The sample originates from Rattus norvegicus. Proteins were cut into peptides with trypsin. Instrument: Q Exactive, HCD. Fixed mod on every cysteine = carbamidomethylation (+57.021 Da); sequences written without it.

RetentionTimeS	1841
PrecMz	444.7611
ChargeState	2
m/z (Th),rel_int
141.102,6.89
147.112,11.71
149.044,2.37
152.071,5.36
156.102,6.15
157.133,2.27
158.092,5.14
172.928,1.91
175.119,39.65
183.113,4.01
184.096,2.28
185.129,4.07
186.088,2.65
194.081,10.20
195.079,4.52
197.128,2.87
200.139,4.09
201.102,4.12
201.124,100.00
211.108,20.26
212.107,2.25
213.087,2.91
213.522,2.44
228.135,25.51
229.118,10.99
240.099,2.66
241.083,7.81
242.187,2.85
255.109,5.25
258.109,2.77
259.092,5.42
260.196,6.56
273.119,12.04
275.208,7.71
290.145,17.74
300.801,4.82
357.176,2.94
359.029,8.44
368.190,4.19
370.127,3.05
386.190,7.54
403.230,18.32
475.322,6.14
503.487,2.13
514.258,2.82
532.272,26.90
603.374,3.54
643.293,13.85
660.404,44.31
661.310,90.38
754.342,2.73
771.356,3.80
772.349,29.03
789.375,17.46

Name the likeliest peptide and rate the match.
DIGQSIKK
ID confidence: probable
Close rivals: none in contention

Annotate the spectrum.
147.11 y1
275.21 y2
475.32 y4
660.40 y6
229.12 b2
211.11 b2-H2O
201.12 a2
255.11 int. GQS-H2O
273.12 int. GQS
Apparently also in the isolation window: VQEEIDR/2 at m/z 444.72, with y1 175.12, b2 228.14, y2 290.15, b3 357.18, y3 403.23, y4 532.27, y5 661.31, y6 789.38